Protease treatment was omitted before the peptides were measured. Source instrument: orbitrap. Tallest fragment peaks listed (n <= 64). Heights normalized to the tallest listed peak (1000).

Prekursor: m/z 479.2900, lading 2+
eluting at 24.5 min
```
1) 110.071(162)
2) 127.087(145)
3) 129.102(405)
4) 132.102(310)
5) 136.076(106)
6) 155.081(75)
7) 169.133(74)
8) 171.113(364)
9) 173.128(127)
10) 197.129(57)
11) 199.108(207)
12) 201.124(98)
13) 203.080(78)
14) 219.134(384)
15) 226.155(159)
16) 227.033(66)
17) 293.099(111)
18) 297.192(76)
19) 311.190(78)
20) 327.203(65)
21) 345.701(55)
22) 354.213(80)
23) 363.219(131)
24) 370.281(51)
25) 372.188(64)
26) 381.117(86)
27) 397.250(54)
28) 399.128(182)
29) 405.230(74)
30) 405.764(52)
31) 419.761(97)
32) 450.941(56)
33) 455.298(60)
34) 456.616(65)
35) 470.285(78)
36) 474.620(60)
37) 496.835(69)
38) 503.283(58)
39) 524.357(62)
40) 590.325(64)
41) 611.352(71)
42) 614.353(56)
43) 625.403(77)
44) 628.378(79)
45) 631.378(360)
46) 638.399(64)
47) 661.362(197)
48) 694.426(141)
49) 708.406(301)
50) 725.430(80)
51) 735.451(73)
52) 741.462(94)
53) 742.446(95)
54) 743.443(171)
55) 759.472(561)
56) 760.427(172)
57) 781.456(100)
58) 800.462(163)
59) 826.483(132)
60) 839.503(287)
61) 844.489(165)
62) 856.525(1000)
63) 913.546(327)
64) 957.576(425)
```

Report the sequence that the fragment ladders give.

Neutral precursor mass: 956.565 Da, from m/z 479.2900 at charge 2+.

y ions, from the C-terminus, starting at water plus a proton (19.018):
y1 132.102: +113.084 = L/I
y2 219.134: +87.032 = S
y(n) 503.283: +284.149 = a gap (could be Q + R, in either order)
y(n) 631.378: +128.095 = K
y(n) 759.472: +128.094 = K
y(n) 856.525: +97.053 = P
Delta mass, final y ion to intact peptide (MH+): 101.05 = T

b ladder as read from the N-terminus, with a proton (1.007) as the base:
b2 199.108: +198.101 = a gap (could be P + T, in either order)
b3 327.203: +128.095 = K
b4 455.298: +128.095 = K
b6 625.403: +170.105 = a gap (could be A + V, or G + L/I, in either order)
b8 826.483: +201.080 = a gap (could be N + S, in either order)
Beyond the last b ion, up to the whole peptide (MH+, less water): 113.08 = L/I

b 625.403 plus y 219.134 differs from the neutral mass plus two protons by 114.04 = N

Combined: TPKK<170.105>NSL. These steps give only the mass of each gap. L = Leu or Ile.

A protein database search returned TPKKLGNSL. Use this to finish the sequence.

170.105 Da is LG, whose residues add up to 170.106.
Calculated mass 956.565 Da; observed 956.565 Da.

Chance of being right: 99%
Marked peaks: 132.102 y1; 171.113 a2; 199.108 b2; 201.124 y2-H2O; 219.134 y2; 226.155 PK internal; 327.203 b3; 370.281 KKL internal; 372.188 y4-H2O; 405.230 b8-NH3 2+; 419.761 y8-H2O 2+; 455.298 b4; 470.285 parent-H2O 2+; 503.283 y5; 524.357 PKKLG internal; 614.353 y6-NH3; 625.403 b6; 631.378 y6; 638.399 PKKLGN internal; 741.462 y7-H2O; 742.446 y7-NH3; 759.472 y7; 826.483 b8; 839.503 y8-NH3; 856.525 y8; 957.576 parent